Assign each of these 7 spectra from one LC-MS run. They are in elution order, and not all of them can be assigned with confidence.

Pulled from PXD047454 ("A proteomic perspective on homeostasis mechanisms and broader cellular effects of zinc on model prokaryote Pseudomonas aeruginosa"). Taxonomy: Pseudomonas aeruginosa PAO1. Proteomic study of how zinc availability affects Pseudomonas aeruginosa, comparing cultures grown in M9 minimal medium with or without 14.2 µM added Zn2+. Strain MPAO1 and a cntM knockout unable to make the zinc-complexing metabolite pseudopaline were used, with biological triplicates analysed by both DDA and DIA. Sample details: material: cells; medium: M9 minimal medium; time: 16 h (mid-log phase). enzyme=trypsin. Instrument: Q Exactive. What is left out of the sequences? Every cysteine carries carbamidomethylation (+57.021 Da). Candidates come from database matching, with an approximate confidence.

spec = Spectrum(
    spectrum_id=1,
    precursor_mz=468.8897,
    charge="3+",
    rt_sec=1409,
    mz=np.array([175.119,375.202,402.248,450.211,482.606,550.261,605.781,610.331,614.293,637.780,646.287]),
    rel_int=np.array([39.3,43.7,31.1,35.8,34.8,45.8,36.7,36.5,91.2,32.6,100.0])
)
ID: LQRPDDTEM[Oxidation]QR
Reliability: 75%
Next best: none in contention
Peak assignments: 646.287 is y10++ | 614.293 is y10-CH4SO++ | 175.119 is y1 | 610.331 is b5 | 450.211 is y3 | 637.780 is y10-NH3++

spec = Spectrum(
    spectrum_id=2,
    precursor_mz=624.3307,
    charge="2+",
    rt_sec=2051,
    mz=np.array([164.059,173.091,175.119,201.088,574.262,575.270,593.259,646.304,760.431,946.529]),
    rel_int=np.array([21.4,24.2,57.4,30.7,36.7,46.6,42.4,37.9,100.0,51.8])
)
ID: AETSVNETLKR
Reliability: 85%
Next best: none in contention
Bond coverage: 4 of 10
Source protein: Penicillin-binding protein 1B (mrcB, G3XD31)
Protein's organism: Pseudomonas aeruginosa
Peak assignments: 760.431 is y6 | 175.119 is y1 | 946.529 is y8 | 201.088 is b2 | 173.091 is a2

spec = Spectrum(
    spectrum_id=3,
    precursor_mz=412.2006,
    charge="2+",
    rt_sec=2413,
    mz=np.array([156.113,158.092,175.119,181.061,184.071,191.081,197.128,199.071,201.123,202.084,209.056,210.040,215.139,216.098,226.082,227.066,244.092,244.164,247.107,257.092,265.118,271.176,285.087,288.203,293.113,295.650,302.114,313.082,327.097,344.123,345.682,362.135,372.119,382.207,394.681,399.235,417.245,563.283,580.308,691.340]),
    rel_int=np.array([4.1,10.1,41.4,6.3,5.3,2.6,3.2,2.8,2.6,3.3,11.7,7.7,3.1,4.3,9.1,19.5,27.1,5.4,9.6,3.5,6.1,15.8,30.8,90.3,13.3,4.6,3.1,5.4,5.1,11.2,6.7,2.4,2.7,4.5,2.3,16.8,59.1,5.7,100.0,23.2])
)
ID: no peptide assigned

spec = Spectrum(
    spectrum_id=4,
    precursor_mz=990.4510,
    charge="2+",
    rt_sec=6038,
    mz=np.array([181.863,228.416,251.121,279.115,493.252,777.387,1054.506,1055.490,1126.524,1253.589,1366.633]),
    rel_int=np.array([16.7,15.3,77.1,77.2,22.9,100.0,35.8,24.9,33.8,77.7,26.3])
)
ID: NMQPGADFDNLAM[Oxidation]AAEIR
Reliability: 45%
Next best: none in contention
Peak assignments: 777.387 is y7

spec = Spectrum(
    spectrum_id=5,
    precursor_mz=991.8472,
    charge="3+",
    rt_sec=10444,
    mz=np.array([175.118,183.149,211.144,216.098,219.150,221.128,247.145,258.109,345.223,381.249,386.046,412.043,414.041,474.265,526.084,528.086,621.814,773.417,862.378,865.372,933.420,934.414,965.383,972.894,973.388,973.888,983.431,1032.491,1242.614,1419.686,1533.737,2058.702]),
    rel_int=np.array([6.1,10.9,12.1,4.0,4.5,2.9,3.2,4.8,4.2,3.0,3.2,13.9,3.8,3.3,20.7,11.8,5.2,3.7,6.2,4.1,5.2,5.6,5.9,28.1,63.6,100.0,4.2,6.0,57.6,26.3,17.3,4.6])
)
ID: not identified

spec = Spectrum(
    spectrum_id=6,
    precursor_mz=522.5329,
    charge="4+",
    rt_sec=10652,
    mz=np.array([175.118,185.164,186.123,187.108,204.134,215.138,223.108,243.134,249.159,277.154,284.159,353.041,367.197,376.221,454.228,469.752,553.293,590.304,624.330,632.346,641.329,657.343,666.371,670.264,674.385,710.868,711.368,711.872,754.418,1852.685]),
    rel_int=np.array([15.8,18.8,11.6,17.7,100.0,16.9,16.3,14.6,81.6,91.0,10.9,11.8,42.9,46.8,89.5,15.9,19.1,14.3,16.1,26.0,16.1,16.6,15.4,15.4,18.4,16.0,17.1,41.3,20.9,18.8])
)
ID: no reliable match

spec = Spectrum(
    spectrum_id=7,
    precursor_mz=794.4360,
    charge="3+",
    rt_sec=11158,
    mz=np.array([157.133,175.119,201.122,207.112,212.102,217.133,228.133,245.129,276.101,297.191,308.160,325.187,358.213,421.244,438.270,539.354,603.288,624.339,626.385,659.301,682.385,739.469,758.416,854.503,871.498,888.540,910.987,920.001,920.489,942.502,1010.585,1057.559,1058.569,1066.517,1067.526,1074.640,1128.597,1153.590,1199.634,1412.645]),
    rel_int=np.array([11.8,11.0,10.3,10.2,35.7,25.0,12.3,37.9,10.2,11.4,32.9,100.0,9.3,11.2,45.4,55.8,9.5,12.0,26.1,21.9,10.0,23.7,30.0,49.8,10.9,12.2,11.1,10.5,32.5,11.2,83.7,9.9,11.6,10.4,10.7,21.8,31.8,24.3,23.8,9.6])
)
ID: unknown
Seems to contain ions of: SGMLAADAIAEALAAGR (2+), giving 175.119 is y1 | 276.101 is b3 | 758.416 is y8 | 871.498 is y9 | 1057.559 is y11 | 1128.597 is y12 | 1199.634 is y13